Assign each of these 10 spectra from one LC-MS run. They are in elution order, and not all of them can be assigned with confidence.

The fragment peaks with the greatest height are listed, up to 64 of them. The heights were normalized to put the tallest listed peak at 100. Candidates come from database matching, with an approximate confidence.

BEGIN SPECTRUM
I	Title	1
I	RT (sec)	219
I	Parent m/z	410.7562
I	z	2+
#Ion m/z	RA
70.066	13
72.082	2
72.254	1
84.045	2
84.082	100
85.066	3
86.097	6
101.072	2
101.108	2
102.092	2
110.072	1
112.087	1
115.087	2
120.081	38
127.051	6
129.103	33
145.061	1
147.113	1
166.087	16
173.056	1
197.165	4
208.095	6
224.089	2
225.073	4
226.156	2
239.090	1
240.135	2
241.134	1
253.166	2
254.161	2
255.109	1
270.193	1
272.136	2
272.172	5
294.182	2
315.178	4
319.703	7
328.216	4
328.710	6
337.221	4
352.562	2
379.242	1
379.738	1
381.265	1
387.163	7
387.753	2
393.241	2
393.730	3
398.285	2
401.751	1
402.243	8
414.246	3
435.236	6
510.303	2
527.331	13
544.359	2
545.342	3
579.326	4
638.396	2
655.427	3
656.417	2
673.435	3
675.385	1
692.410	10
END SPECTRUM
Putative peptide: KLRGVTF
Certainty: more likely than not
Lower-ranked matches: none found
Annotated peaks: 166.087 y1 | 579.326 y5 | 692.410 y6 | 398.285 b3 | 655.427 b6 | 328.216 b6²⁺ | 675.385 y6-NH3 | 381.265 b3-NH3 | 638.396 b6-NH3 | 319.703 b6-NH3²⁺ | 101.108 a1 | 401.751 p-H2O²⁺ | 402.243 p-NH3²⁺ | 414.246 internal RGVT | 72.082 imm. V | 84.082 imm. K-NH3 | 86.097 imm. L/I | 112.087 imm. R-NH3 | 120.081 imm. F

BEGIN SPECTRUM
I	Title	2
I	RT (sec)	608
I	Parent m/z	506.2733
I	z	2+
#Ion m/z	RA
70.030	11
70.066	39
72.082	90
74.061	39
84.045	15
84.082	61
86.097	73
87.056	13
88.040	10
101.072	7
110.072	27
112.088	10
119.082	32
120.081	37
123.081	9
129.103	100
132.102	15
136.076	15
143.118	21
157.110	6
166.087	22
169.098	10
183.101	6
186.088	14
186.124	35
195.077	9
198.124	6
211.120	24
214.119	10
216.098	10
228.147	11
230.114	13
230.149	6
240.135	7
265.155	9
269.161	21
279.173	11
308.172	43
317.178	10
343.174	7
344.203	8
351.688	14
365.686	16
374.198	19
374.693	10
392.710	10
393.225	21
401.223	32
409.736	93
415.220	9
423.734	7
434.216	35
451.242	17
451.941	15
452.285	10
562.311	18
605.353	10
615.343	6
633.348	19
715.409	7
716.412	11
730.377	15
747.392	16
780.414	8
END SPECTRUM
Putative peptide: RYNKANVF
Certainty: highly likely
Lower-ranked matches: none found
Modified residues: none
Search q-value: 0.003
Annotated peaks: 166.087 y1 | 265.155 y2 | 434.216 b3 | 562.311 b4 | 633.348 b5 | 317.178 b5²⁺ | 747.392 b6 | 374.198 b6²⁺ | 423.734 b7²⁺ | 615.343 b5-H2O | 308.172 b5-H2O²⁺ | 365.686 b6-NH3²⁺ | 415.220 b7-NH3²⁺ | 605.353 a5 | 72.082 imm. V | 84.082 imm. K-NH3 | 87.056 imm. N | 112.088 imm. R-NH3 | 120.081 imm. F | 136.076 imm. Y

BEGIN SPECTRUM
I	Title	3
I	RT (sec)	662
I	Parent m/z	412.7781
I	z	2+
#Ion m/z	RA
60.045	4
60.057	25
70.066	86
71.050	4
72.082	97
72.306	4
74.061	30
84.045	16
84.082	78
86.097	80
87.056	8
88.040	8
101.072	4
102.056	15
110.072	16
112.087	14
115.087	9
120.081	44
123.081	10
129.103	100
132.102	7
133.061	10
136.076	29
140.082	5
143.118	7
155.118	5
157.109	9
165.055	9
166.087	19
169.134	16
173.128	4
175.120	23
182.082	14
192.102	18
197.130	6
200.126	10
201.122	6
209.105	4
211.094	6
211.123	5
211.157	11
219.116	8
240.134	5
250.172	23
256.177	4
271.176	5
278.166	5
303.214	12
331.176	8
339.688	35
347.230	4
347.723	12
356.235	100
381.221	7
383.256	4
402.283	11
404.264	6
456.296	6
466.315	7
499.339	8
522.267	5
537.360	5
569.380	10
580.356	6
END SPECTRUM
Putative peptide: RVPIARL
Certainty: less likely
Lower-ranked matches: none found
Annotated peaks: 132.102 y1 | 569.380 y5 | 256.177 b2 | 466.315 b4 | 347.230 b6²⁺ | 271.176 y2-NH3 | 404.264 p-NH3²⁺ | 70.066 imm. P | 72.082 imm. V | 86.097 imm. L/I | 112.087 imm. R-NH3

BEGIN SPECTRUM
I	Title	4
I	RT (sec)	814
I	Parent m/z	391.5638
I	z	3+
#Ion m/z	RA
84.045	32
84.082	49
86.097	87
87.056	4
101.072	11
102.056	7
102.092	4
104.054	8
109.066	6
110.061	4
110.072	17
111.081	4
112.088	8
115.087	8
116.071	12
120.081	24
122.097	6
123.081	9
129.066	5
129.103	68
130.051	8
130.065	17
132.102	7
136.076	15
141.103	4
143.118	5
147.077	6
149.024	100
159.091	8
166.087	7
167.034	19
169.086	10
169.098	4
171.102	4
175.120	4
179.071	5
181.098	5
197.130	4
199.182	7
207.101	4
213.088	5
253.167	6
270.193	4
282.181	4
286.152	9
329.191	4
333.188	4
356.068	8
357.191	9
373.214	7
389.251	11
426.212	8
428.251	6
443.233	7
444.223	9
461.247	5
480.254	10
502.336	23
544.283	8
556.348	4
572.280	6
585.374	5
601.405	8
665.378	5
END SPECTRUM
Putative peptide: REASQVIRTL
Certainty: almost certain
Lower-ranked matches: none found
Modified residues: none
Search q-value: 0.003
Annotated peaks: 132.102 y1 | 389.251 y3 | 502.336 y4 | 601.405 y5 | 286.152 b2 | 357.191 b3 | 444.223 b4 | 572.280 b5 | 426.212 b4-H2O | 329.191 a3 | 544.283 a5 | 428.251 internal SQVI | 84.045 imm. E-H2O | 86.097 imm. L/I | 101.072 imm. Q | 102.056 imm. E | 112.088 imm. R-NH3

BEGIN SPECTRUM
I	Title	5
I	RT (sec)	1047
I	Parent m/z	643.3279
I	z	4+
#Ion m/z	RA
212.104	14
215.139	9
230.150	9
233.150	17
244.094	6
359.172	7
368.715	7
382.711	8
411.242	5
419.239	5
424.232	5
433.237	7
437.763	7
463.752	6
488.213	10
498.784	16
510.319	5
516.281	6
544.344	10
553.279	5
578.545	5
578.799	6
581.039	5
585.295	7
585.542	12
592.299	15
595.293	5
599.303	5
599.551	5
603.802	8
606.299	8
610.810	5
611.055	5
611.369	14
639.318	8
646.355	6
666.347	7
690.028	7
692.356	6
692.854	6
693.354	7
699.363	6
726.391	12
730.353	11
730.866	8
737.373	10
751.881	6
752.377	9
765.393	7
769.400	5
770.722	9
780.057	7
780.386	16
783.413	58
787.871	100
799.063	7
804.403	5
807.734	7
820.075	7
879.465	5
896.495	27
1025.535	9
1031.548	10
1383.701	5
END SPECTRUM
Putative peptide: SAQNRNVRQEFEDVKRHNETL
Certainty: highly likely
Lower-ranked matches: none found
Modified residues: none
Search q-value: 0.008
Annotated peaks: 233.150 y2 | 769.400 y6 | 498.784 y8²⁺ | 463.752 b8²⁺ | 592.299 b10²⁺ | 730.353 b12²⁺ | 787.871 b13²⁺ | 780.057 b19³⁺ | 215.139 y2-H2O | 595.293 y5-H2O | 879.465 y7-H2O | 752.377 b7-H2O | 780.386 b19³⁺ M+1

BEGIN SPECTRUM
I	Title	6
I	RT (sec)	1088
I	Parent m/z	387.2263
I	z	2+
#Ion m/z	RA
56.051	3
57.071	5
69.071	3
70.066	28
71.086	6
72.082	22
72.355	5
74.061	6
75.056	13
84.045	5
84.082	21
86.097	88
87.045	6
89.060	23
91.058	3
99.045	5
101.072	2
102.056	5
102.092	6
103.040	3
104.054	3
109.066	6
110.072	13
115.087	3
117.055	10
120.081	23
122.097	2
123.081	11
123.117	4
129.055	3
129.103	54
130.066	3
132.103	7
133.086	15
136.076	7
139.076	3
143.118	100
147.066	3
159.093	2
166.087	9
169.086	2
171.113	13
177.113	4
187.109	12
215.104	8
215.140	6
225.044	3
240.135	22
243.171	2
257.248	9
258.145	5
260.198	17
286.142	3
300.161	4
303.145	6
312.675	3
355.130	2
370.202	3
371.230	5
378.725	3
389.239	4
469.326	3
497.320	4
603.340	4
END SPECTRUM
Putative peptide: GIDVEKL
Certainty: highly likely
Lower-ranked matches: none found
Modified residues: none
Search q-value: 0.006
Annotated peaks: 132.103 y1 | 260.198 y2 | 389.239 y3 | 603.340 y5 | 171.113 b2 | 286.142 b3 | 243.171 y2-NH3 | 371.230 y3-H2O | 312.675 b6-H2O²⁺ | 143.118 a2 | 258.145 a3 | 72.082 imm. V | 84.045 imm. E-H2O | 84.082 imm. K-NH3 | 86.097 imm. L/I | 102.056 imm. E

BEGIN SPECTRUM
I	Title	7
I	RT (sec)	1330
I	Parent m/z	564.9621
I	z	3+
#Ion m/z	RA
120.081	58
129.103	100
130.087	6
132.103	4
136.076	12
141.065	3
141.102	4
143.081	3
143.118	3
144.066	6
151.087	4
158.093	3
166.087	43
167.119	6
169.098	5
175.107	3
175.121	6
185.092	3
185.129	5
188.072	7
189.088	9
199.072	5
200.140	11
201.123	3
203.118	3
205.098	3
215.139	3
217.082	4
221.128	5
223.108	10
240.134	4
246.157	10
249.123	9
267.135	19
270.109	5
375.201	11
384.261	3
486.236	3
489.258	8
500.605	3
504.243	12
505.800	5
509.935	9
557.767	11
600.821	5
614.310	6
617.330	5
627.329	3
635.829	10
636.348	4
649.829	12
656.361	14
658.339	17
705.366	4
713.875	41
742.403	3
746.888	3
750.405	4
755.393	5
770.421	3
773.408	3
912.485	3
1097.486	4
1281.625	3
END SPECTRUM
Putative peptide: DTAENRARAEIAKTF
Certainty: highly likely
Lower-ranked matches: none found
Modified residues: none
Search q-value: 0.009
Annotated peaks: 166.087 y1 | 267.135 y2 | 217.082 b2 | 557.767 b10²⁺ | 614.310 b11²⁺ | 649.829 b12²⁺ | 713.875 b13²⁺ | 249.123 y2-H2O | 199.072 b2-H2O | 270.109 b3-H2O | 1281.625 b12-NH3 | 705.366 b13-NH3²⁺ | 755.393 b14-H2O²⁺ | 189.088 a2 | 120.081 imm. F

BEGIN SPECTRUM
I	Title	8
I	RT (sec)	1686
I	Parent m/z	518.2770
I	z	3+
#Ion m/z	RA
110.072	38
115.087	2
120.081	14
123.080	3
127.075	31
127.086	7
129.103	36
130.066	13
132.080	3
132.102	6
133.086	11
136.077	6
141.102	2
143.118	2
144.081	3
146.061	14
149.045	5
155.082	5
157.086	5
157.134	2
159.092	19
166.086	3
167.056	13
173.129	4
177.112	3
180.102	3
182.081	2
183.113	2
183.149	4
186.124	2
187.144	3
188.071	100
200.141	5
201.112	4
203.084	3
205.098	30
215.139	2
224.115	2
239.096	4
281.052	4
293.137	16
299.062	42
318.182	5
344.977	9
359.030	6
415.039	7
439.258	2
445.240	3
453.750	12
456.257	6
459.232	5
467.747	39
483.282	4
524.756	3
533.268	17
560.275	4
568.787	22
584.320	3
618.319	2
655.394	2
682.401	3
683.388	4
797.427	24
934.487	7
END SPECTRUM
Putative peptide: RIADQVNHMAVLW
Certainty: almost certain
Lower-ranked matches: none found
Modified residues: none
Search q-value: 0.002
Annotated peaks: 205.098 y1 | 318.182 y2 | 456.257 b4 | 584.320 b5 | 683.388 b6 | 797.427 b7 | 934.487 b8 | 467.747 b8²⁺ | 533.268 b9²⁺ | 568.787 b10²⁺ | 618.319 b11²⁺ | 127.086 b2-NH3²⁺ | 459.232 b8-NH3²⁺ | 524.756 b9-NH3²⁺ | 560.275 b10-NH3²⁺ | 655.394 a6 | 110.072 imm. H | 159.092 imm. W

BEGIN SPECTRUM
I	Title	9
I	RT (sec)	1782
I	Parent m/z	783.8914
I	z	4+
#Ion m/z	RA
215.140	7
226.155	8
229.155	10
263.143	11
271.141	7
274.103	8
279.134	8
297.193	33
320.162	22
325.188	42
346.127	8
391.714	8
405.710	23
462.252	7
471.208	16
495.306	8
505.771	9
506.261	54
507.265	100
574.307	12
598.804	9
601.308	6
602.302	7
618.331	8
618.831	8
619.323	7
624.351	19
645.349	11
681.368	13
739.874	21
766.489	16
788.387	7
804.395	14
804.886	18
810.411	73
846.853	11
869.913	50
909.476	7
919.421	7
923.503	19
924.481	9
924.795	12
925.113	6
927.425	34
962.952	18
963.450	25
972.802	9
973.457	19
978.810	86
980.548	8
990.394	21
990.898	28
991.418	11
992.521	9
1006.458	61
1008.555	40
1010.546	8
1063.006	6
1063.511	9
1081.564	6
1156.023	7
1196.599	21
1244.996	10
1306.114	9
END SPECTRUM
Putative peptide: VVPARAVEGEISADMENEMWQKAPRRY
Certainty: highly likely
Lower-ranked matches: none found
Modified residues: none
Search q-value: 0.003
Annotated peaks: 618.331 y9²⁺ | 739.874 y11²⁺ | 804.395 y12²⁺ | 869.913 y13²⁺ | 927.425 y14²⁺ | 962.952 y15²⁺ | 1006.458 y16²⁺ | 1063.006 y17²⁺ | 978.810 y25³⁺ | 1008.555 b10 | 574.307 y4-NH3 | 645.349 y5-NH3 | 274.103 internal SAD | 297.193 internal KAP | 495.306 internal PARAV | 624.351 internal PARAVE | 618.831 y9²⁺ M+1 | 963.450 y15²⁺ M+1 | 1063.511 y17²⁺ M+1

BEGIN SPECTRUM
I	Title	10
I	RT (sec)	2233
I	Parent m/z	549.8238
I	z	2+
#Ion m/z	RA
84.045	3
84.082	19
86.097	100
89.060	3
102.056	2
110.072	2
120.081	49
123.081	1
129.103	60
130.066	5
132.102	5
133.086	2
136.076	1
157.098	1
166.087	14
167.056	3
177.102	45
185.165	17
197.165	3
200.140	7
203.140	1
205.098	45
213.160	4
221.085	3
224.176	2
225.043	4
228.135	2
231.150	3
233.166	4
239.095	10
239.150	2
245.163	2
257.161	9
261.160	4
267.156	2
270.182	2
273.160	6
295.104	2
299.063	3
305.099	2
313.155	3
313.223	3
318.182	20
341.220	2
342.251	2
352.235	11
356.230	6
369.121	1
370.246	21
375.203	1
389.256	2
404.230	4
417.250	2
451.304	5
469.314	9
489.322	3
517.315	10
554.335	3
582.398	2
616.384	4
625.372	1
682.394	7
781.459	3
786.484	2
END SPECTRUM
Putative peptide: GFLVGAKLFF
Certainty: highly likely
Lower-ranked matches: none found
Modified residues: none
Annotated peaks: 166.087 y1 | 313.155 y2 | 554.335 y4 | 625.372 y5 | 682.394 y6 | 781.459 y7 | 205.098 b2 | 318.182 b3 | 417.250 b4 | 786.484 b8 | 177.102 a2 | 389.256 a4 | 129.103 internal VG-CO | 157.098 internal VG | 185.165 internal LV-CO | 200.140 internal AK | 213.160 internal LV | 228.135 internal VGA | 233.166 internal FL-CO | 257.161 internal GAK | 261.160 internal FL | 270.182 internal LVG | 313.223 internal AKL | 341.220 internal LVGA | 356.230 internal VGAK | 370.246 internal GAKL | 84.082 imm. K-NH3 | 86.097 imm. L/I | 120.081 imm. F

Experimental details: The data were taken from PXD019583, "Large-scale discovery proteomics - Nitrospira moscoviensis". The material is from Nitrospira moscoviensis. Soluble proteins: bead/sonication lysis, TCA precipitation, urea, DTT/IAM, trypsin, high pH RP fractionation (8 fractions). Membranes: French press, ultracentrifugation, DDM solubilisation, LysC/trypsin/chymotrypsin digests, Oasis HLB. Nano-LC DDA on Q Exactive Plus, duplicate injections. The sample: strain: M-1; genome: NZ_CP011801.1; material: cells; medium: NOB mineral salts medium with nitrite; setting: membrane bioreactor, steady state; extract: membrane protein fraction (DDM solubilised). For digestion, chymotrypsin was used.